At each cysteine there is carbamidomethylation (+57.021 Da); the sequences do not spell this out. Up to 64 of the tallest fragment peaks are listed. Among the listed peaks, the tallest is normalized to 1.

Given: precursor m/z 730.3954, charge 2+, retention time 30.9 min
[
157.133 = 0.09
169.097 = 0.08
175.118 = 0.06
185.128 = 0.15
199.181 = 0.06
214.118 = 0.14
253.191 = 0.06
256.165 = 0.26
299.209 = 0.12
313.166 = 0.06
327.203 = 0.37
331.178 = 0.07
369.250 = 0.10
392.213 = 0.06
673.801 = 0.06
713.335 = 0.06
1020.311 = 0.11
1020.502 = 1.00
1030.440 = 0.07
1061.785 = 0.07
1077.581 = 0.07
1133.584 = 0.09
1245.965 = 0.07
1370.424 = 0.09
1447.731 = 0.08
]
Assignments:
- y4, 392.213
- y10, 1020.502
- y11, 1133.584
- b2, 185.128
- b3, 256.165
- b4, 327.203
- a2, 157.133
- a4, 299.209
- internal AAA, 214.118
Suggested sequence: IAAALPGMETLSSAK (prob. 0.85)
Precursor error: +0.7 ppm
Bond coverage: 5 of 14
Order not shown by the fragments: I1-A2, P6-L11, S12-K15

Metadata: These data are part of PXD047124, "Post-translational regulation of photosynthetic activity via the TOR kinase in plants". This sample is of Nicotiana benthamiana origin. Experimental condition: material: leaf; treatment: biotin labelling; extract: streptavidin enrichment of biotinylated proteins. Protein digestion was performed with trypsin. How were the spectra acquired? On Q Exactive, using HCD.